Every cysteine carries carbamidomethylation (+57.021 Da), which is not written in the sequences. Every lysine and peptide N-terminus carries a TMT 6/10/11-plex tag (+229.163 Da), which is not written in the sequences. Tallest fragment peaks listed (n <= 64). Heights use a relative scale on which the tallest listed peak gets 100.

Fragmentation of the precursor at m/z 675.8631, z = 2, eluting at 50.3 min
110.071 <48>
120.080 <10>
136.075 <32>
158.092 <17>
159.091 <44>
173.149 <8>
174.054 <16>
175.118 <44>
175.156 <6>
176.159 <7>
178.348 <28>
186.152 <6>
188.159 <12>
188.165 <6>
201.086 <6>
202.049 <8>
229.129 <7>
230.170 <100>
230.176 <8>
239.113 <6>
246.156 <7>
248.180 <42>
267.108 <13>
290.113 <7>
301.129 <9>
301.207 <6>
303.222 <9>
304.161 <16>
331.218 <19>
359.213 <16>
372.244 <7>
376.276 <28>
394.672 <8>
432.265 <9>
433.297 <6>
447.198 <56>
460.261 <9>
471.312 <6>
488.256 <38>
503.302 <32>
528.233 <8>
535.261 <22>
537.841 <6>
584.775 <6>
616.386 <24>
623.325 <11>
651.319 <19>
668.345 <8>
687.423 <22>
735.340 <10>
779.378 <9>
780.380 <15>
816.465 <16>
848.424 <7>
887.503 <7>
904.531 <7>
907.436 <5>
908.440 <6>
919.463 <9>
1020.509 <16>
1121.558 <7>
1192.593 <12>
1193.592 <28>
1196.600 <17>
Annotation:
  110.071 Imm-H
  230.170 whole tag
  303.222 a1
  331.218 b1
  376.276 y1
  432.265 b2
  503.302 b3
  848.424 y5
  919.463 y6
  1020.509 y7
Sequences that fit:
1. TTAPS[Phospho]HAK 0.25
2. ETQM[Oxidation]IASIGR 0.05
The fragments do not clearly separate these candidates.
Measured neutral mass: 1349.712 Da

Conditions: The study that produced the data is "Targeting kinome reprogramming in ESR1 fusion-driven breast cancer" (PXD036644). The study covers Homo sapiens and Mus musculus. Recorded for this sample: material: patient-derived xenograft tumor; clinical group: ER-positive breast cancer; fraction: 05. Protein digestion was performed with trypsin. Acquisition: HCD on LTQ Orbitrap.